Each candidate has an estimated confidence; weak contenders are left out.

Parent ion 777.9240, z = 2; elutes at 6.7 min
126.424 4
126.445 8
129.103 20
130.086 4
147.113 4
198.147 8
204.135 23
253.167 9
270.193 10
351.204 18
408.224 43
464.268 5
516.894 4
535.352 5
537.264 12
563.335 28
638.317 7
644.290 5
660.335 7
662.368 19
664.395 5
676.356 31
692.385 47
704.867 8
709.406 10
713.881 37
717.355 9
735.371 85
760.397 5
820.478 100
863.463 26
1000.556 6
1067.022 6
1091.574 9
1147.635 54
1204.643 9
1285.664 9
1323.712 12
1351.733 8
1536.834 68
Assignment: IRGHVEKPTEGFGK
Assignment confidence: very strong, 99%
Next best: none close
Formula: C69H111N21O20; Monoisotopic mass: 1553.8314 Da; Explained intensity: 76%; Source protein: Ribulose-phosphate 3-epimerase (SMACR_00452, A0A8S8ZUJ6); Taxon: Sordaria macrospora; Observed mass: 1553.833 Da
Peaks accounted for: 147.113 y1 | 204.135 y2 | 351.204 y3 | 408.224 y4 | 537.264 y5 | 638.317 y6 | 735.371 y7 | 863.463 y8 | 1091.574 y10 | 1285.664 y12 | 270.193 b2 | 464.268 b4 | 563.335 b5 | 692.385 b6 | 820.478 b7 | 1147.635 b10 | 1204.643 b11 | 1351.733 b12 | 676.356 b12 2+ | 704.867 b13 2+ | 129.103 y1-H2O | 130.086 y1-NH3 | 717.355 y7-H2O | 253.167 b2-NH3 | 1000.556 b9-H2O | 1323.712 a12

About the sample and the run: This one is from Sordaria macrospora. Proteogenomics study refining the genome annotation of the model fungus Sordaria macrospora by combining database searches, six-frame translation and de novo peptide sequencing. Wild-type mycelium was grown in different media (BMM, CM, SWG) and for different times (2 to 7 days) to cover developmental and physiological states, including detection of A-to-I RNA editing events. Experimental condition: strain: R19027 (wild type); genotype: wild type; genome: PRJNA391581; material: mycelium; time: 7 days; medium: BMM liquid medium; method: trypsin digestion, pH 8. Protease for the digest: trypsin.